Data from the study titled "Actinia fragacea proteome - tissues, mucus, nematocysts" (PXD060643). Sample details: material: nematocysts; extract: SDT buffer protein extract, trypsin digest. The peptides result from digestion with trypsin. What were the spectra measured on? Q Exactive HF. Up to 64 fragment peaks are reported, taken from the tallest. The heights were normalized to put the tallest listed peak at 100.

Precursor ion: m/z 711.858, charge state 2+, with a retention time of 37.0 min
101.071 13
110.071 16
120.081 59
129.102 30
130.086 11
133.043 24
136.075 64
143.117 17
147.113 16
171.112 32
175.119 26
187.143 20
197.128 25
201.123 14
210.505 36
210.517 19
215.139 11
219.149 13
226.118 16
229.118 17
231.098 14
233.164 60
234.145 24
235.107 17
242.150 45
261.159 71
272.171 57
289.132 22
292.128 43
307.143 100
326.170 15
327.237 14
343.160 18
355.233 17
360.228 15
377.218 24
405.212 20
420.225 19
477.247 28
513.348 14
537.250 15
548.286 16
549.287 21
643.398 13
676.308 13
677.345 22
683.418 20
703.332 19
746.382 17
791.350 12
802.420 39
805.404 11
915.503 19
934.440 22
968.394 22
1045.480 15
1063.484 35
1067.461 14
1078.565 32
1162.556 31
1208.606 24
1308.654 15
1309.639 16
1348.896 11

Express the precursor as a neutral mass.
First m/z − 1.00728, then × 2: 1421.701 Da.

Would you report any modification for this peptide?
No.

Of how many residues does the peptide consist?
The peptide has 12 residues.

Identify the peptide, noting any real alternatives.
LFVEEQQSDISK (confident, 99%)

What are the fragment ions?
b2 at 261.159, a2 at 233.164, F immonium at 120.081, y9 at 1063.484, y10 at 1162.556, y1-H2O at 129.102, y2 at 234.145, y6 at 677.345, y8 at 934.440, y5 at 549.287, y1 at 147.113, b3 at 360.228, y9-H2O at 1045.480, Q immonium at 101.071, y1-NH3 at 130.086, y7 at 805.404

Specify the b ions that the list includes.
b2 and b3.

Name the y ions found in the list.
y1, y2, y5, y6, y7, y8, y9 and y10.